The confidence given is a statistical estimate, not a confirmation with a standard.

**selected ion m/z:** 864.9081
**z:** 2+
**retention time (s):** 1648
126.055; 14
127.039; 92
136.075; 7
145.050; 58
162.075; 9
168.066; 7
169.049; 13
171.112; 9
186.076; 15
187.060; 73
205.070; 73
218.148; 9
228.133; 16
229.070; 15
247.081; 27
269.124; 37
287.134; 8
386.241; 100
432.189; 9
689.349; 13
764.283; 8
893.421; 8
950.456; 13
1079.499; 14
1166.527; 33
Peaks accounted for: 218.148 y2 +AK, 386.241 y4 +PA, 689.349 y7 +SSE, 893.421 y9 +GF, 950.456 y10 +G, 1079.499 y11 +E, 1166.527 y12 +S, 171.112 b2 +IG, 228.133 b3 +G, 287.134 internal GGAT, 136.075 imm Y
Suggested sequence: IGGATYSEGGFSSEPAAK
Confidence in the match: firm
Modified residues: none; Monoisotopic mass: 1727.8002 Da; Cleavages seen: 9 of 17; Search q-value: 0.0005; From protein: chitinase (AFUA_5G03530, Q4WEM4); Protein positions: 141-158; Peptide ends: one end was not made by the enzyme; Residues the ladder does not order: I1-G2, A4-Y6, G10-F11, S12-E14, P15-A16, A17-K18

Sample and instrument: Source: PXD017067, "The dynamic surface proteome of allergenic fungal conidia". Conditions of this sample: material: resting conidia. Proteolysis was carried out with trypsin. Acquisition instrument: Q Exactive.